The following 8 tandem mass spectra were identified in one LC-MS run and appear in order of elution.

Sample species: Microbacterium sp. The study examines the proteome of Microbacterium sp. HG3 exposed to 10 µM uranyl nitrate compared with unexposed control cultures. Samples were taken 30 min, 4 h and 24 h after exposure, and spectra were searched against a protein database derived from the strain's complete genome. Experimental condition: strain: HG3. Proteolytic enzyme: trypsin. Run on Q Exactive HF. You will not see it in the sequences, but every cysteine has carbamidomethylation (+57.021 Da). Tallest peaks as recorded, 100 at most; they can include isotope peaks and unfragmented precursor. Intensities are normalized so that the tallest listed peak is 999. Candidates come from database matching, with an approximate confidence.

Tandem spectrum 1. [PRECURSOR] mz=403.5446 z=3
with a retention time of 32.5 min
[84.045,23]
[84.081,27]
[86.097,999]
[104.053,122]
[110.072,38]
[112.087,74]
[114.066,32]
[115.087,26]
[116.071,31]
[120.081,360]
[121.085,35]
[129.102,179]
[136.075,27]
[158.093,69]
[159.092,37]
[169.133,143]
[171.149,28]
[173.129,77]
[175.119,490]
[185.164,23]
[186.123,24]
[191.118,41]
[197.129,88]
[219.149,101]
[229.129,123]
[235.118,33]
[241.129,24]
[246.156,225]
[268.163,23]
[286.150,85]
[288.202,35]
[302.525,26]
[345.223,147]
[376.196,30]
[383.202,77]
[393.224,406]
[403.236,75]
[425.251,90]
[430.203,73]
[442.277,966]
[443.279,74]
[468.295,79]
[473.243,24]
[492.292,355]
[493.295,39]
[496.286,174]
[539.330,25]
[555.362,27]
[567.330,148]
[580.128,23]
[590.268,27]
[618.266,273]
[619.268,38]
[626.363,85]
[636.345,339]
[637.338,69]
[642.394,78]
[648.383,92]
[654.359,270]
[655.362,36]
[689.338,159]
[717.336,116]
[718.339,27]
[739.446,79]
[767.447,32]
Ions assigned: 175.119 = y1 +R, 246.156 = y2 +A, 393.224 = y3 +F, 492.292 = y4 +V, 648.383 = y6 +GV, 430.203 = b4, 618.266 = b6 +MG, 717.336 = b7 +V, 158.093 = y1-NH3, 229.129 = y2-NH3, 376.196 = y3-NH3, 590.268 = a6, 689.338 = a7, 403.236 = int(GVVF), 104.053 = M immonium, 112.087 = R-NH3 immonium, 120.081 = F immonium, 121.085 = F immonium M+1, 493.295 = y4 M+1, 619.268 = b6 M+1, 718.339 = b7 M+1
First choice: GRDTMGVVFAR (confidence 0.99)
Elemental formula: C51H85N17O15S | Monoisotopic mass: 1207.6132 Da | Share of listed intensity explained: 39% | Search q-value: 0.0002 | Neutral mass: 1207.612 Da | Residues the ladder does not order: G1-T4
Probably co-isolated: REPLASLPVAR (3+), giving 286.150 = b2, 345.223 = y3, 383.202 = b3, 442.277 = y4, 496.286 = b4, 555.362 = y5, 642.394 = y6, 654.359 = b6

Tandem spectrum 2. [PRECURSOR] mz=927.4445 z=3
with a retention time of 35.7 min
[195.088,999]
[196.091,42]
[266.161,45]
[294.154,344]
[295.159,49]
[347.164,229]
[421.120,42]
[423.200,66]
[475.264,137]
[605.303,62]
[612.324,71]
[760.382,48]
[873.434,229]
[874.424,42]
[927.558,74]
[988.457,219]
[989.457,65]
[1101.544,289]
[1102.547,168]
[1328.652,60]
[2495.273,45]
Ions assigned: 347.164 = y3 +GDR, 475.264 = y4 +K, 612.324 = y5 +H, 873.434 = y7 +NF, 988.457 = y8 +D, 1101.544 = y9 +I, 1328.652 = y11 +NL, 195.088 = b2 +GH, 294.154 = b3 +V, 423.200 = b4 +E, 760.382 = b7 +TVH, 605.303 = b6-H2O, 266.161 = a3, 196.091 = b2 M+1, 295.159 = b3 M+1, 989.457 = y8 M+1, 1102.547 = y9 M+1
First choice: GHVETVHSFTNDQNLIDNFHKGDR (confidence 0.90)
Elemental formula: C119H178N38O40 | Monoisotopic mass: 2779.3063 Da | Share of listed intensity explained: 94% | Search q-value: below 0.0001 | Neutral mass: 2779.312 Da | Residues the ladder does not order: G1-H2, T5-H7, S8-Q13, N14-L15, N18-F19, G22-R24

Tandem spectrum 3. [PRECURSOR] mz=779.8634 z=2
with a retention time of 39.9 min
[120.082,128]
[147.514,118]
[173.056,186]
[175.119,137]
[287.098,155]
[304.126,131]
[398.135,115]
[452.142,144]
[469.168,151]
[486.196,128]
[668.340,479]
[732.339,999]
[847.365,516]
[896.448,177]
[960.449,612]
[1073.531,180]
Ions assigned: 175.119 = y1 +R, 732.339 = y6, 847.365 = y7 +D, 960.449 = y8 +I, 1073.531 = y9 +L, 173.056 = b2 +DG, 287.098 = b3 +N, 486.196 = b5 +QA, 668.340 = y6-CH4SO, 896.448 = y8-CH4SO, 398.135 = b4-NH3, 469.168 = b5-NH3
First choice: DGNQALIDPM(ox)SPER (confidence 0.99)
Elemental formula: C63H103N19O25S | Monoisotopic mass: 1557.7093 Da | Share of listed intensity explained: 88% | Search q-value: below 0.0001 | Neutral mass: 1557.712 Da | Residues the ladder does not order: D1-G2, Q4-A5, P9-E13

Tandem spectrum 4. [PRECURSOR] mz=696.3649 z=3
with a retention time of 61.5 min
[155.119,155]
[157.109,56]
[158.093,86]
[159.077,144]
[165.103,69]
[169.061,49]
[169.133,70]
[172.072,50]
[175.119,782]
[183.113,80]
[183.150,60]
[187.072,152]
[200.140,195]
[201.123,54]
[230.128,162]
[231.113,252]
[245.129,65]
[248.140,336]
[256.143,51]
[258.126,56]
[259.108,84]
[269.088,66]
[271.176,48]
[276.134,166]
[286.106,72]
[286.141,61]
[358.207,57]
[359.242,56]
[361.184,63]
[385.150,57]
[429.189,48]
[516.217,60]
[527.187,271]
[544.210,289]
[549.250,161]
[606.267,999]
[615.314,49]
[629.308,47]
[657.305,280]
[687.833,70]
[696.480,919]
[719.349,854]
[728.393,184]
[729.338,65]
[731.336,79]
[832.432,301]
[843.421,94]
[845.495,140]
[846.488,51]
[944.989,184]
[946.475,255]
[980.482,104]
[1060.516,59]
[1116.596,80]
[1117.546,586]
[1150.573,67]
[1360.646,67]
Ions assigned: 175.119 = y1 +R, 359.242 = y3 +AL, 845.495 = y7, 1116.596 = y9 +DR, 200.140 = b2 +KA, 358.207 = b4 +SA, 615.314 = b7 +ADA, 728.393 = b8 +L, 843.421 = b9 +D, 157.109 = y1-H2O, 158.093 = y1-NH3, 271.176 = y2-NH3, 183.113 = b2-NH3
First choice: KASAADALDAGDRPLFEALR (confidence 0.90)
Elemental formula: C90H147N27O30 | Monoisotopic mass: 2086.0807 Da | Share of listed intensity explained: 19% | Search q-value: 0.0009 | Neutral mass: 2086.073 Da | Residues the ladder does not order: K1-A2, S3-A4, A5-A7, A10-G11, D12-R13, P14-E17, A18-L19

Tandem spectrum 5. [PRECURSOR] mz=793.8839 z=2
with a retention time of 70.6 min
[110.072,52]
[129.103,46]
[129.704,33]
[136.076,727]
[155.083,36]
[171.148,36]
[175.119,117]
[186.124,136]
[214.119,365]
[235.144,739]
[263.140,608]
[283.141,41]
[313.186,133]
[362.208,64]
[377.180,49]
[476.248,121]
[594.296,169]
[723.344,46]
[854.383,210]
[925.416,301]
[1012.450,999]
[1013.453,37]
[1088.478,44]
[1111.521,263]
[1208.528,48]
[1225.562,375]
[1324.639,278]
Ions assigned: 175.119 = y1 +R, 594.296 = y5, 723.344 = y6 +E, 854.383 = y7 +M, 925.416 = y8 +A, 1012.450 = y9 +S, 1111.521 = y10 +V, 1225.562 = y11 +N, 1324.639 = y12 +V, 263.140 = b2 +YV, 362.208 = b3 +V, 476.248 = b4 +N, 1208.528 = y11-NH3, 235.144 = a2, 186.124 = int(VN-CO), 214.119 = int(VN), 313.186 = int(VVN), 136.076 = Y immonium, 1013.453 = y9 M+1
First choice: YVVNVSAMEGQFSR (confidence 0.99)
Elemental formula: C69H107N19O22S | Monoisotopic mass: 1585.7559 Da | Share of listed intensity explained: 94% | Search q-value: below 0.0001 | Neutral mass: 1585.753 Da | Residues the ladder does not order: Y1-V2, G10-S13

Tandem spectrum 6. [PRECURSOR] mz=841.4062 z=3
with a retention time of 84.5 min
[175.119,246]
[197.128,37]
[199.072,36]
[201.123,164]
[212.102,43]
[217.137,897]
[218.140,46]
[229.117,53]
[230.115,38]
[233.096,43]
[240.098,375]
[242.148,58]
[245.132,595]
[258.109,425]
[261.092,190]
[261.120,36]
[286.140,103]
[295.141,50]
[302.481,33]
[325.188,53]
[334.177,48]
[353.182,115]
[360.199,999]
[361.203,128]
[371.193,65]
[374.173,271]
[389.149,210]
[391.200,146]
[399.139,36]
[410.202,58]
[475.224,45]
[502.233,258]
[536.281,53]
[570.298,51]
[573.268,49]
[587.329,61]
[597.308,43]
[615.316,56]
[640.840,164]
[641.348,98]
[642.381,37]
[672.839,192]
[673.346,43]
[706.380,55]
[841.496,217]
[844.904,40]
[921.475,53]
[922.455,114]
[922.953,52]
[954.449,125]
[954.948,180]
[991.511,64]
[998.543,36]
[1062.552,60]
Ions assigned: 175.119 = y1 +R, 360.199 = y3 +GQ, 475.224 = y4 +D, 672.839 = y12++, 954.449 = y17++, 245.132 = b2 +LM, 374.173 = b3 +E, 502.233 = b4 +Q, 615.316 = b5 +L, 570.298 = y5-H2O, 640.840 = y12-CH4SO++, 922.455 = y17-CH4SO++, 597.308 = b5-H2O, 217.137 = a2, 201.123 = int(LD-CO), 229.117 = int(LD), 230.115 = int(EQ-CO), 233.096 = int(ME-CO), 240.098 = int(EQ-H2O), 242.148 = int(QL), 258.109 = int(EQ), 261.092 = int(ME), 286.140 = int(LDG), 334.177 = int(LGY), 353.182 = int(EQL-H2O), 371.193 = int(EQL), 389.149 = int(MEQ), 218.140 = a2 M+1, 361.203 = y3 M+1, 673.346 = y12++ M+1, 922.953 = y17-CH4SO++ M+1, 954.948 = y17++ M+1
First choice: LMEQLGYLDDPADRLGM(ox)LDGQR (confidence 0.90)
Elemental formula: C106H172N30O37S2 | Monoisotopic mass: 2521.1941 Da | Share of listed intensity explained: 83% | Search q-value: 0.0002 | Neutral mass: 2521.197 Da | Residues the ladder does not order: L1-M2, G6-D10, P11-L18, G20-Q21

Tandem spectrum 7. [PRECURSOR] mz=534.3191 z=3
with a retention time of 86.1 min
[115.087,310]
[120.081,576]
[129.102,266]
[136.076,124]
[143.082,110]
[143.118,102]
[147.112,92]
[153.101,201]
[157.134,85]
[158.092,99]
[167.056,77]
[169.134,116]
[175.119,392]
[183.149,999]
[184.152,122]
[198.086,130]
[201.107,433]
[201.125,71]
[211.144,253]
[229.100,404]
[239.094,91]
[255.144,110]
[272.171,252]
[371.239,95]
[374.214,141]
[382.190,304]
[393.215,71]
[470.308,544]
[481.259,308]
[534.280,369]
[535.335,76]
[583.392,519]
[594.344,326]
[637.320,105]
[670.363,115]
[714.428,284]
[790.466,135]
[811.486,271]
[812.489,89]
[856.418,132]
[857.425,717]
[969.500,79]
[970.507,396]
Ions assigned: 175.119 = y1 +R, 272.171 = y2 +P, 371.239 = y3 +V, 470.308 = y4 +V, 583.392 = y5 +I, 714.428 = y6 +M, 811.486 = y7 +P, 382.190 = b3 +MLH, 481.259 = b4 +V, 594.344 = b5 +L, 790.466 = b7 +PV, 158.092 = y1-NH3, 255.144 = y2-NH3, 812.489 = y7 M+1
First choice: MLHVLPVPMIVVPR (confidence 0.99)
Elemental formula: C75H129N19O15S2 | Monoisotopic mass: 1599.9357 Da | Share of listed intensity explained: 36% | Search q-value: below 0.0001 | Neutral mass: 1599.935 Da | Residues the ladder does not order: M1-H3, P6-V7

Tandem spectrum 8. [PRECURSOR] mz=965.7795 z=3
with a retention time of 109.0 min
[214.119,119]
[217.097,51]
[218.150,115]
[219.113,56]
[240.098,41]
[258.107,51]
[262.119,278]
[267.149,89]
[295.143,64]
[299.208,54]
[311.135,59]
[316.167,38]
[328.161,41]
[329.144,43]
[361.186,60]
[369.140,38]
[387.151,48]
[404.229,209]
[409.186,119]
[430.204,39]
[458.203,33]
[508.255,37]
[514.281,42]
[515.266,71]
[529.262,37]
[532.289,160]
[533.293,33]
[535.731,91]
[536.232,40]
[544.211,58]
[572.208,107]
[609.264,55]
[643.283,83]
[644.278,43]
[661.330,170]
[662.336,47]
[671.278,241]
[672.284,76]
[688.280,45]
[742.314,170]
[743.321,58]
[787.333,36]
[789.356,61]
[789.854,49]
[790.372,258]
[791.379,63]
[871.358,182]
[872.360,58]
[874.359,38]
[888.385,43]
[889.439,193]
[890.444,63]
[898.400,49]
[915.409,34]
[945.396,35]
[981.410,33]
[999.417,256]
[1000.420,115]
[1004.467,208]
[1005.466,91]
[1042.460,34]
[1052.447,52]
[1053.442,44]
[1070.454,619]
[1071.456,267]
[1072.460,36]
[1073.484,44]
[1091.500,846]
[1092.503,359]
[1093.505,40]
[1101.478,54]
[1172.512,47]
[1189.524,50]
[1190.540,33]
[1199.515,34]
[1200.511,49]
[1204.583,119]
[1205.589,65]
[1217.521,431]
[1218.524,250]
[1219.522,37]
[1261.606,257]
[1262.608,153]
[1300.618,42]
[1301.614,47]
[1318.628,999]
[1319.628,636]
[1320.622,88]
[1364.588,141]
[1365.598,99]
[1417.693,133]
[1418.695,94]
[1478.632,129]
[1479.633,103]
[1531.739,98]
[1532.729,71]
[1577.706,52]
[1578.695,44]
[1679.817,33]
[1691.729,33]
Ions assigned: 218.150 = y2 +AK, 404.229 = y3 +W, 532.289 = y4 +Q, 661.330 = y5 +E, 790.372 = y6 +E, 889.439 = y7 +V, 1004.467 = y8 +D, 1091.500 = y9 +S, 1204.583 = y10 +I, 1261.606 = y11 +G, 1318.628 = y12 +G, 1417.693 = y13 +V, 1531.739 = y14 +N, 572.208 = b5, 671.278 = b6 +V, 742.314 = b7 +A, 871.358 = b8 +E, 999.417 = b9 +Q, 1070.454 = b10 +A, 535.731 = b10++, 1217.521 = b11 +F, 609.264 = b11++, 1364.588 = b12 +F, 1478.632 = b13 +N, 1577.706 = b14 +V, 789.356 = b14++, 514.281 = y4-H2O, 515.266 = y4-NH3, 1073.484 = y9-H2O, 1300.618 = y12-H2O, 981.410 = b9-H2O, 1052.447 = b10-H2O, 1199.515 = b11-H2O, 544.211 = a5, 643.283 = a6, 1042.460 = a10, 1189.524 = a11, 214.119 = int(NV), 219.113 = int(AF), 240.098 = int(EQ-H2O), 258.107 = int(EQ), 262.119 = int(FN), 267.149 = int(FF-CO), 295.143 = int(FF), 311.135 = int(AEQ-H2O), 328.161 = int(NVGG), 329.144 = int(AEQ), 361.186 = int(FNV), 369.140 = int(EEQ-H2O), 387.151 = int(EEQ), 409.186 = int(FFN), 508.255 = int(FFNV), 533.293 = y4 M+1, 536.232 = b10++ M+1, 662.336 = y5 M+1, 672.284 = b6 M+1, 743.321 = b7 M+1, 789.854 = b14++ M+1, 791.379 = y6 M+1, 872.360 = b8 M+1, 890.444 = y7 M+1, 1000.420 = b9 M+1, 1005.466 = y8 M+1, 1053.442 = b10-H2O M+1, 1071.456 = b10 M+1, 1072.460 = b10 M+2, 1092.503 = y9 M+1, 1093.505 = y9 M+2, 1200.511 = b11-H2O M+1, 1205.589 = y10 M+1, 1218.524 = b11 M+1, 1219.522 = b11 M+2, 1262.608 = y11 M+1, 1301.614 = y12-H2O M+1, 1319.628 = y12 M+1, 1320.622 = y12 M+2, 1365.598 = b12 M+1, 1418.695 = y13 M+1, 1479.633 = b13 M+1
First choice: GDFDHVAEQAFFNVGGISDVEEQWAK (confidence 0.99)
Elemental formula: C130H183N33O43 | Monoisotopic mass: 2894.3148 Da | Share of listed intensity explained: 93% | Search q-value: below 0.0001 | Neutral mass: 2894.317 Da | Residues the ladder does not order: G1-H5, A25-K26